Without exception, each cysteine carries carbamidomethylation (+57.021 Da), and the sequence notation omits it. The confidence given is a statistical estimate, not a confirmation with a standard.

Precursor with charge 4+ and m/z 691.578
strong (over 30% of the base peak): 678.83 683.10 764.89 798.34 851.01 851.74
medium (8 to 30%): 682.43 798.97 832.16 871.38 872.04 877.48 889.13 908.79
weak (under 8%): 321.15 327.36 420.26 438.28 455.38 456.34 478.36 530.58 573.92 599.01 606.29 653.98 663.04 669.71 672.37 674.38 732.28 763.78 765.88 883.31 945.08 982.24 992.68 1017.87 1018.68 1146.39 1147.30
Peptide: VNGTTPCAFPTHYEEALKDEEKAGV
Estimated confidence: high
Mods: only the fixed ones; Formula: C120H183N31O42S; Bond coverage: 6 of 24; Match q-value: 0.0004; From protein: Melanoma-associated antigen B2 (MAGEB2, O15479); Residues: 295-319; Neutral mass: 2762.283 Da; Residues the ladder does not order: V1-N2, T5-C7, A8-F9, P10-L17, K18-V25
Explained peaks: 851.01 -> y23^3+; 678.83 -> y18^3+; 798.34 -> y21^3+; 832.16 -> y22^3+; 908.79 -> y16^2+; 606.29 -> y16^3+; 438.28 -> y8^2+

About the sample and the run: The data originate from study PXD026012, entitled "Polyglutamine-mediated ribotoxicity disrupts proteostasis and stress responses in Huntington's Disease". Species listed for the study: Homo sapiens and Mus musculus. Experimental condition: method: CID, ion trap MS/MS peak list (MaxQuant). Cleavage enzyme: trypsin. Fragment m/z values are accurate only to about 0.5.